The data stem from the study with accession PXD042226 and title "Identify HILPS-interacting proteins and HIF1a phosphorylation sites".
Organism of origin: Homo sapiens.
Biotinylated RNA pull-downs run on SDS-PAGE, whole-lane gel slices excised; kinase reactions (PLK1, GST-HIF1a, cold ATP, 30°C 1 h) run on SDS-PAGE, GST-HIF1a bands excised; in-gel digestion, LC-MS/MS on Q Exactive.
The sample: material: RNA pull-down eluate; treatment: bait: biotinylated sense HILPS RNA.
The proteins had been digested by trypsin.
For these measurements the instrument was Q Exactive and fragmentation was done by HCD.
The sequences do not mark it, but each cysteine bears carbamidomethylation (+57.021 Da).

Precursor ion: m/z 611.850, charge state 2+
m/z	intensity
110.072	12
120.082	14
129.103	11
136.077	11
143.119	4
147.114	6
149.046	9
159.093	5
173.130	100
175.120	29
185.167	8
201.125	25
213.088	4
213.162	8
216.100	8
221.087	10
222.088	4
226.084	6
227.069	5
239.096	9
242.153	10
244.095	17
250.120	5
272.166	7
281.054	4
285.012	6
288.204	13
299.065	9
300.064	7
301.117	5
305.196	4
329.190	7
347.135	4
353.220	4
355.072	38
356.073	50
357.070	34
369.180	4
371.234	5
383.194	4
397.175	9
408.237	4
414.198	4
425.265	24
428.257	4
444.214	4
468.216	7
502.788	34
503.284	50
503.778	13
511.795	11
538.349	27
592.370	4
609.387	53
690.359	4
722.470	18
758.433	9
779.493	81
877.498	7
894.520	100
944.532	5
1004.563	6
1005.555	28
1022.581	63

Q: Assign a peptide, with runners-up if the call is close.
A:
- SLQDGLALHIR (0.99)

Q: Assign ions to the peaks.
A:
| m/z | ion |
|---|---|
| 110.072 | imm H |
| 173.130 | a2 |
| 175.120 | y1 |
| 201.125 | b2 |
| 216.100 | internal QD-CO |
| 242.153 | internal LQ |
| 244.095 | internal QD |
| 288.204 | y2 |
| 301.117 | internal QDG |
| 305.196 | y5^2 |
| 408.237 | y3-NH3 |
| 414.198 | internal LQDG |
| 425.265 | y3 |
| 444.214 | b4 |
| 502.788 | y9-H2O^2 |
| 503.284 | y9-NH3^2 |
| 511.795 | y9^2 |
| 538.349 | y4 |
| 609.387 | y5 |
| 722.470 | y6 |
| 779.493 | y7 |
| 877.498 | y8-NH3 |
| 894.520 | y8 |
| 1004.563 | y9-H2O |
| 1005.555 | y9-NH3 |
| 1022.581 | y9 |

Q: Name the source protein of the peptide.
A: Acetyl-CoA carboxylase 1 (ACACA, Q13085), residues 66 to 76.

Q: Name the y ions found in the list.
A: y1, y2, y3, y4, y5, y6, y7, y8 and y9.

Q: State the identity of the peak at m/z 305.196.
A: m/z: 305.196 | Ion: y5^2 | Description: the last 5 residues (ALHIR), charge 2+

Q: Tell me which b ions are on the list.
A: b2 and b4.